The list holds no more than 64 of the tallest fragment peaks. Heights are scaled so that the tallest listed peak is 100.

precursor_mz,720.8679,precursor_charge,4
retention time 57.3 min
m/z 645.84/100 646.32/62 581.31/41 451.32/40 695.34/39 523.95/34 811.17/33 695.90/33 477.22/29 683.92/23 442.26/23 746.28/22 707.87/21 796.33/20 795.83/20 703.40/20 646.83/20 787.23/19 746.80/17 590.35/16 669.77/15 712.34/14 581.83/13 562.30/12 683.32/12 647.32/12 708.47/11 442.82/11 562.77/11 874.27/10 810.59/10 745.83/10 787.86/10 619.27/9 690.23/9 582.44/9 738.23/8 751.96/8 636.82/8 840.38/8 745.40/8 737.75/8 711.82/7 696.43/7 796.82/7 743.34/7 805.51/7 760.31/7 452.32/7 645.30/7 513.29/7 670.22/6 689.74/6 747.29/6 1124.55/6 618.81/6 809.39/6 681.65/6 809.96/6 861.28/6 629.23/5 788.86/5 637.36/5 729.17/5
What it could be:
#1 TSQNSELNNM(+15.99)QDLVEDYK(+304.21)K(+304.21): 0.99
Calculated monoisotopic mass: 2879.4468 Da; Explained intensity: 38%; Cleavages seen: 8 of 18; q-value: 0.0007; Source protein: Keratin, type II cytoskeletal 2 epidermal (KRT2, P35908); Observed mass: 2879.442 Da
Annotated peaks:
m/z 451.32: y1+
m/z 452.32: y1+ iso1
m/z 523.95: y3++
m/z 581.31: y4++
m/z 619.27: a6+
m/z 629.23: b6-H2O+
m/z 645.84: y5++
m/z 690.23: b12++
m/z 695.34: y6++
m/z 707.87: y12+++
m/z 743.34: b7-NH3+
m/z 746.28: b13++
m/z 751.96: y7++
m/z 760.31: b7+
m/z 796.33: b14++
m/z 874.27: b8+

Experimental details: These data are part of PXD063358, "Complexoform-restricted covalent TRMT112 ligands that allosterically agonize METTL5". Source organism: Homo sapiens. Conditions of this sample: strain: Ramos; material: cells; extract: streptavidin enrichment of probe-labelled proteins (protein-directed ABPP); method: TMT multiplex, MS3, Orbitrap; multiplexed conditions: DMSO or competitors FWG-1A, FWG-1B, FWG-2A, FWG-2B (50 µM, 3 h) followed by alkyne probes FWG-3A, FWG-3B, FWG-4A, FWG-4B (10 µM, 1 h); fraction: 04. Digestion was done with trypsin. The fragments were produced by CID. Fragment tolerance: 0.5 m/z.